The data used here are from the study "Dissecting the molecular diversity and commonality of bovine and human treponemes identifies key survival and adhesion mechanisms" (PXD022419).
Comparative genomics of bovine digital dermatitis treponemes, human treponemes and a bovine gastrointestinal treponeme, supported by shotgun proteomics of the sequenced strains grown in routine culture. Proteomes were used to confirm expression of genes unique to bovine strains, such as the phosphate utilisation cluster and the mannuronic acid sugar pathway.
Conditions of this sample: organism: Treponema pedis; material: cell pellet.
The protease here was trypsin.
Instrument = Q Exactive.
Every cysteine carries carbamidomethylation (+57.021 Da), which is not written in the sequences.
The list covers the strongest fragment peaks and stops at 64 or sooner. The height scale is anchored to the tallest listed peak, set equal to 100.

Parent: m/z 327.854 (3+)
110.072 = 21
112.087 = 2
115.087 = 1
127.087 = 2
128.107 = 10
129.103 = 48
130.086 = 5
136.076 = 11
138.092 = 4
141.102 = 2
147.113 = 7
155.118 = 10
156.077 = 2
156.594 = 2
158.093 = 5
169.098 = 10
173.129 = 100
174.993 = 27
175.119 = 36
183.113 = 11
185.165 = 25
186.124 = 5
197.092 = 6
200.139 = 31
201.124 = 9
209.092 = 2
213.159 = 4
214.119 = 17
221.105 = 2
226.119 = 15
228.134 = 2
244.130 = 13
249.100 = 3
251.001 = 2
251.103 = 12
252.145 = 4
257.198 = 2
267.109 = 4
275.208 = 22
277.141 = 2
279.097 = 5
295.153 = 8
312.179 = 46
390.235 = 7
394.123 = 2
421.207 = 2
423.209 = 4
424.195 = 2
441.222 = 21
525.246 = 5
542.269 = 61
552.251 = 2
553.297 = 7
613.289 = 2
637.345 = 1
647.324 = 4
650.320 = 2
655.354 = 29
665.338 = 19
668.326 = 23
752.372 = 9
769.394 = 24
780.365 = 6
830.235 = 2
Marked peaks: 175.12 -> y1+ +R, 312.18 -> y2+ +H, 156.59 -> y2++, 441.22 -> y3+ +E, 542.27 -> y4+ +T, 655.35 -> y5+ +L, 769.39 -> y6+ +N, 213.16 -> b2+ +IV, 158.09 -> y1-NH3+, 295.15 -> y2-NH3+, 423.21 -> y3-H2O+, 424.20 -> y3-NH3+, 525.25 -> y4-NH3+, 637.35 -> y5-H2O+, 752.37 -> y6-NH3+, 185.17 -> a2+, 110.07 -> imm. H, 112.09 -> imm. R-NH3
Proposed peptide: IVNLTEHR - 0.99
Modified residues: none; Elemental formula: C42H72N14O13; Matched intensity: 39%; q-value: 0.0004; Precursor neutral mass: 980.540 Da; Residues whose order the peaks leave open: I1-V2